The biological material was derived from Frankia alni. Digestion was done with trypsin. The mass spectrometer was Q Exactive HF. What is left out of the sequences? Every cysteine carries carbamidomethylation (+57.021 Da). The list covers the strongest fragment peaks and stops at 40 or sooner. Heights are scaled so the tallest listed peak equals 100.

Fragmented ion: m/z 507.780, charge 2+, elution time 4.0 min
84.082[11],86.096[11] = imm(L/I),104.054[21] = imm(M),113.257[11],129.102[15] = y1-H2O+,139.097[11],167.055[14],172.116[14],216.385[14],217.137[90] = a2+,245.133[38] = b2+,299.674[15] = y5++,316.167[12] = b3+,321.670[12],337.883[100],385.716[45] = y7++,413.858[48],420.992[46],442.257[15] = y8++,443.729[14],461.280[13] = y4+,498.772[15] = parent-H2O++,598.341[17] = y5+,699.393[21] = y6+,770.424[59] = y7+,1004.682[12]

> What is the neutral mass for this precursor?
With 1.00728 as the proton mass, (m/z − 1.00728) × 2 = 1013.545 Da.

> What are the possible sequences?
{"MLATHTGRK": "99%"}

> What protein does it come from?
ATP-dependent Clp protease proteolytic subunit (clpP, Q0RPH2), residues 177 to 185.

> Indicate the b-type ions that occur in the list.
b2 and b3.

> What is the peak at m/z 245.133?
The peak at m/z 245.133 belongs to b2+, i.e. the first 2 residues (ML), charge 1+.

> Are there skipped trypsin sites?
Yes: after R8 (1 in all).